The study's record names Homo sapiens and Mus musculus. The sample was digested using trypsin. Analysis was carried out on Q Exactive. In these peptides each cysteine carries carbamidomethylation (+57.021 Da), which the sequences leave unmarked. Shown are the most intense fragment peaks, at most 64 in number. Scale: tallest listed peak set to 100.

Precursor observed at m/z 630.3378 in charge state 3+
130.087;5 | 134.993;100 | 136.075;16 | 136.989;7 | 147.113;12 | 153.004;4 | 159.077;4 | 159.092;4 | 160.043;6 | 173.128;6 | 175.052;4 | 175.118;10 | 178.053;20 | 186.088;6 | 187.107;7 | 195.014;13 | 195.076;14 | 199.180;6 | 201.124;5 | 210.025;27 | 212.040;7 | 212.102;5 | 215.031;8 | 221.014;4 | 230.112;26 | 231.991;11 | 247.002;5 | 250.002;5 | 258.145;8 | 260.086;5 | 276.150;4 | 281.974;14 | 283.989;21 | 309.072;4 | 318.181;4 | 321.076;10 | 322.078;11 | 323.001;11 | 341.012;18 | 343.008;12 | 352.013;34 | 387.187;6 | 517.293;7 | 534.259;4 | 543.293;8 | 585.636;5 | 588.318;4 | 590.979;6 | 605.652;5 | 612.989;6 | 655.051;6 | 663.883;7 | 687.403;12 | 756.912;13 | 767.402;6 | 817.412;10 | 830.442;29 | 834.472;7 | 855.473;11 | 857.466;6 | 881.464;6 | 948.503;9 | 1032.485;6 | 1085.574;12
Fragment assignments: 130.087 y1-17, 147.113 y1, 212.102 b2-18, 230.112 b2, 258.145 y2-18, 276.150 y2, 318.181 internal FGL, 387.187 y3-17, 517.293 y4, 543.293 y9^2, 663.883 y11^2, 687.403 y6, 756.912 y13^2, 830.442 y14^2, 834.472 y7, 948.503 y8, 1085.574 y9
Possible identities:
  TQFGEKIHNFGLIQEK: very strong
Modified residues: none; Molecular formula: C86H133N23O25; Error: +3.8 ppm; Bond coverage: 10 of 15; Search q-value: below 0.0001; Protein: Very long-chain specific acyl-CoA dehydrogenase, mitochondrial (ACADVL, P49748); Location: 367-382; Order not shown by the fragments: T1-Q2, G4-E5, K6-I7, G11-L12, I13-Q14